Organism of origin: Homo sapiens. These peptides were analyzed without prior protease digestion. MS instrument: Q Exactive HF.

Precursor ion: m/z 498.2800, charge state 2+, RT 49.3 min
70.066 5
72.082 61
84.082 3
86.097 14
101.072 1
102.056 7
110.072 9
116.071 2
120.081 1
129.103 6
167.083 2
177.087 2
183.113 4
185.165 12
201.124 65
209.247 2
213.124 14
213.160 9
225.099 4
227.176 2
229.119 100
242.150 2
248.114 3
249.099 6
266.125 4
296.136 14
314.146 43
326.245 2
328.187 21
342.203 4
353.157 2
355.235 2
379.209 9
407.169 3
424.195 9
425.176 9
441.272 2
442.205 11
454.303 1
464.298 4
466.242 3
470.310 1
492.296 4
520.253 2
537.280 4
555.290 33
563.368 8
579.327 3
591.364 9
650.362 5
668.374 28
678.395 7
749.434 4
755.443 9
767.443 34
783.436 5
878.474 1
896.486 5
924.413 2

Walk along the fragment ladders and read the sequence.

The neutral mass is 994.545 Da for the 2+ precursor at m/z 498.2800.

y series, reading in from the C-terminus, initial value water plus a proton (19.018):
y2 177.087: +158.069 = a gap that could be A + S, or G + T
y3 314.146: +137.059 = H
y4 442.205: +128.059 = Q
y5 555.290: +113.085 = L/I
y6 668.374: +113.084 = L/I
y7 767.443: +99.069 = V
y8 896.486: +129.043 = E
Step from the final y ion to the whole peptide (MH+): 99.07 = V

Reading from the N-terminal end, the b series starts at a proton (1.007):
b2 229.119: +228.112 = a gap that could be D + L/I, or E + V, or M + P
b3 328.187: +99.068 = V
b4 441.272: +113.085 = L/I

Sequence with mass gaps: VEVLLQH[158.069]. L is written for L/I.

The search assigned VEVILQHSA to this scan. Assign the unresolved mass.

- SA: calculated 158.069, observed 158.069
Its calculated mass is 994.545 Da, and the precursor gives 994.545.

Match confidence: 0.99
Ions assigned:
177.087	y2
314.146	y3
442.205	y4
555.290	y5
668.374	y6
767.443	y7
896.486	y8
229.119	b2
328.187	b3
441.272	b4
296.136	y3-H2O
424.195	y4-H2O
425.176	y4-NH3
537.280	y5-H2O
650.362	y6-H2O
749.434	y7-H2O
878.474	y8-H2O
201.124	a2
185.165	internal VI-CO
213.160	internal VI
225.099	internal HS
227.176	internal IL
242.150	internal LQ
266.125	internal QH
326.245	internal VIL
342.203	internal EVI
353.157	internal QHS
355.235	internal ILQ
379.209	internal LQH
454.303	internal VILQ
466.242	internal LQHS
492.296	internal ILQH
72.082	imm V
86.097	imm L/I
101.072	imm Q
102.056	imm E
110.072	imm H